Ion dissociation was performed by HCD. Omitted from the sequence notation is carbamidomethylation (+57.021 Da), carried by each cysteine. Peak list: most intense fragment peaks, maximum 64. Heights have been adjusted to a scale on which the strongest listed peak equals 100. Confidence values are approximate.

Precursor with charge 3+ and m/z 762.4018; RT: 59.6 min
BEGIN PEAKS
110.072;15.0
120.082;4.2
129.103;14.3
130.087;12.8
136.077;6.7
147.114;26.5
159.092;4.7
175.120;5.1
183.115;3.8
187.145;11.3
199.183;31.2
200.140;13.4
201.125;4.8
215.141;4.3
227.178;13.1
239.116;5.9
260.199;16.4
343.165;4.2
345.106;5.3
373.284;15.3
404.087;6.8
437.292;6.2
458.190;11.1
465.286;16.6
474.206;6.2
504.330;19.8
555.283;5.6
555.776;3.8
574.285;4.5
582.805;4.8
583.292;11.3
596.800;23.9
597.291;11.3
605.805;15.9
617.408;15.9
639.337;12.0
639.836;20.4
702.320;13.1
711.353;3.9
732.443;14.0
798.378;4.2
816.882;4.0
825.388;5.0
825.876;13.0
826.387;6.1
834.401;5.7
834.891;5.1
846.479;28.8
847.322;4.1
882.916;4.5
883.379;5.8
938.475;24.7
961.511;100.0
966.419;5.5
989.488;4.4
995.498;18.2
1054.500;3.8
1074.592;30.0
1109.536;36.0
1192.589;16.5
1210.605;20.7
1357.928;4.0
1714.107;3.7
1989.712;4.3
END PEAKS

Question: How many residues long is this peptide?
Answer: Residue count: 18.

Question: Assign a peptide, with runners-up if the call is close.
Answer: [Carbamyl]-RHPKYNRDTLDNDIMLIK [strong]

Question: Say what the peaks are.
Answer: 110.07 Imm-H, 129.10 y1-18, 130.09 y1-17, 136.08 Imm-Y, 147.11 y1, 187.15 y3^2, 199.18 int. LI-28, 215.14 int. TL, 227.18 int. LI, 260.20 y2, 343.17 int. LDN, 345.11 int. DND, 373.28 y3, 458.19 int. LDND, 474.21 int. NDIM, 504.33 y4, 555.78 b8^2, 617.41 y5, 711.35 b11-18^2, 732.44 y6, 826.39 b13-17^2, 834.89 b13^2, 846.48 y7, 882.92 b14-17^2, 961.51 y8, 1074.59 y9

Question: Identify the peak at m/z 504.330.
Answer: At m/z 504.330: y4, corresponding to the last 4 residues (MLIK), charge 1+.

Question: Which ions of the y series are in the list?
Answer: y1, y2, y3, y4, y5, y6, y7, y8 and y9.

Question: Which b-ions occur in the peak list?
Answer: b8 and b13.